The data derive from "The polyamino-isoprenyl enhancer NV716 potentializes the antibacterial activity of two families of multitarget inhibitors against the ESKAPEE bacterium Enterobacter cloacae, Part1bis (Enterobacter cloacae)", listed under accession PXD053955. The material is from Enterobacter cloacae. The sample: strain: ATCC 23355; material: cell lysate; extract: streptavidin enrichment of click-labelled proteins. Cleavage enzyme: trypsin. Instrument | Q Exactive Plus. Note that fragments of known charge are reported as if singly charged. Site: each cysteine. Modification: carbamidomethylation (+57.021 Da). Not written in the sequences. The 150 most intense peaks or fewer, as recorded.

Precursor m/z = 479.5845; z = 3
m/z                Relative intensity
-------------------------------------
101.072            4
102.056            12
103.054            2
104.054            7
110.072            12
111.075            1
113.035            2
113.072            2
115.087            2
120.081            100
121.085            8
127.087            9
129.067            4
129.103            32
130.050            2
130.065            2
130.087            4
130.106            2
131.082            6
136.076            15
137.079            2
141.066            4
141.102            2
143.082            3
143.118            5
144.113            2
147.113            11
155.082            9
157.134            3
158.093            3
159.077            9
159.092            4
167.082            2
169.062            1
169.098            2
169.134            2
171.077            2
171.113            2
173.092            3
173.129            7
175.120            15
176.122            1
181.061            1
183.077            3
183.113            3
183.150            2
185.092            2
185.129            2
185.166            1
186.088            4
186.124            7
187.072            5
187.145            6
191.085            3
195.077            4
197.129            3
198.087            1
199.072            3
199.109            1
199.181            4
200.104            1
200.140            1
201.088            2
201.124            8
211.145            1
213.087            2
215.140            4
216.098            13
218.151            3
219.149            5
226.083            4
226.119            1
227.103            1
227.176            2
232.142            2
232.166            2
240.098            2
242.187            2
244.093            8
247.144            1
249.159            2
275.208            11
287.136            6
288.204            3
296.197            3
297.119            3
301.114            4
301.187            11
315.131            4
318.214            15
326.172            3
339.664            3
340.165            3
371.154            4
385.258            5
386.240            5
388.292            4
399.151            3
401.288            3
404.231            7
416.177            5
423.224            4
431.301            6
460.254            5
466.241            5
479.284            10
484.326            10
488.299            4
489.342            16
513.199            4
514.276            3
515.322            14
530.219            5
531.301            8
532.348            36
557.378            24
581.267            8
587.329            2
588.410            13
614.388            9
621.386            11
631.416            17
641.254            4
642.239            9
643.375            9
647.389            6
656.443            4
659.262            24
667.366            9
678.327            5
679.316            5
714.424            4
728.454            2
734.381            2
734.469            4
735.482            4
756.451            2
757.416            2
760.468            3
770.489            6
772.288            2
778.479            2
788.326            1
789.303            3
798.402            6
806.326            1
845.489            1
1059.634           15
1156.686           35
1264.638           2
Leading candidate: TNAENEFVTIK(+43.01)K (prob. 0.90)
Molecular formula: C62H101N17O22
Theoretical neutral mass: 1435.7307 Da
Bonds covered: 10 of 11
Protein's organism: Homo sapiens
Measured neutral mass: 1435.732 Da
Residues whose order the peaks leave open: T1-N2
Matched peaks: 102.056: immonium E, 120.081: immonium F, 121.085: immonium F 13C, 129.103: y1-H2O, 130.087: y1-NH3, 147.113: y1, 198.087: b2-H2O, 199.072: b2-NH3, 216.098: b2, 287.136: b3, 297.119: int(NAE-H2O), 301.187: y2-NH3, 315.131: int(NAE), 318.214: y2, 386.240: int(TIK(+43.01)), 399.151: b4-NH3, 416.177: b4, 431.301: y3, 513.199: b5-NH3, 515.322: y4-NH3, 530.219: b5, 532.348: y4, 614.388: y5-NH3, 631.416: y5, 641.254: b6-H2O, 642.239: b6-NH3, 659.262: b6, 760.468: y6-H2O, 778.479: y6, 788.326: b7-H2O, 789.303: b7-NH3, 806.326: b7